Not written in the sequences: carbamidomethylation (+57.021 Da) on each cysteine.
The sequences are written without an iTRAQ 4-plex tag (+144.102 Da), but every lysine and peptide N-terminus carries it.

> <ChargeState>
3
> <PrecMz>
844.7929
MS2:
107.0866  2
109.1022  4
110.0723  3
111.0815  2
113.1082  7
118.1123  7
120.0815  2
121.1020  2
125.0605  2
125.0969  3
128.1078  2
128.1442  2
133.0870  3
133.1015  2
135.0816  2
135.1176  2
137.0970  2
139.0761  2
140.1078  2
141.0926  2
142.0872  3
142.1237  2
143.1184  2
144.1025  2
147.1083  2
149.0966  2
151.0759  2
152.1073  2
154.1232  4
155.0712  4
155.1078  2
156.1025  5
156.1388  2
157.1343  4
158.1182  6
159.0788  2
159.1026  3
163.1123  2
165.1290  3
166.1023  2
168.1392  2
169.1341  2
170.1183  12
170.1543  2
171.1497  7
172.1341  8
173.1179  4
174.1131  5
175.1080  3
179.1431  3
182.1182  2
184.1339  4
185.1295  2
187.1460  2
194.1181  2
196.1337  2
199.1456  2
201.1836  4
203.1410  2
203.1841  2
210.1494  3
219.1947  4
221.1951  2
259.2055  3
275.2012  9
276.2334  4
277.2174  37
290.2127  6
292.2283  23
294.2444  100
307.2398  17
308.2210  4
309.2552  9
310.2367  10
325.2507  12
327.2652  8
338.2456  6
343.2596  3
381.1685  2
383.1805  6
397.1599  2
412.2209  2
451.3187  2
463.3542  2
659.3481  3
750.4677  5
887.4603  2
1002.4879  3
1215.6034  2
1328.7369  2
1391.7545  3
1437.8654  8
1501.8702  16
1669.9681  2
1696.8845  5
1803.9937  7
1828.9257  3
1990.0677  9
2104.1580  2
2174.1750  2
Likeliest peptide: DLSAAGIGLLAAATQSLSM(ox)PASLGR picked at isotope +1 (prob. 35%); AEVAM(ox)LRALLQEARSSQAPSSR picked at isotope +1 (prob. 15%); DLSAAGIGLLAAATQ(deam)SLSM(ox)PASLGR (prob. 10%); none of these (prob. 40%)
Peak assignments, taking the likeliest candidate:
- 173.1179: y3^2+
- 659.3481: b6

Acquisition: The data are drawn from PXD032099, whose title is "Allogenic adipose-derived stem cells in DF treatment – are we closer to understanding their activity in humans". Source species: Homo sapiens. The sample: material: wound scraping; clinical group: neuropathic diabetic foot ulcer. Proteolysis was carried out with trypsin. The mass spectrometer was Q Exactive. The peak lists were processed by MaxQuant, which moves fragments of known charge to their 1+ m/z.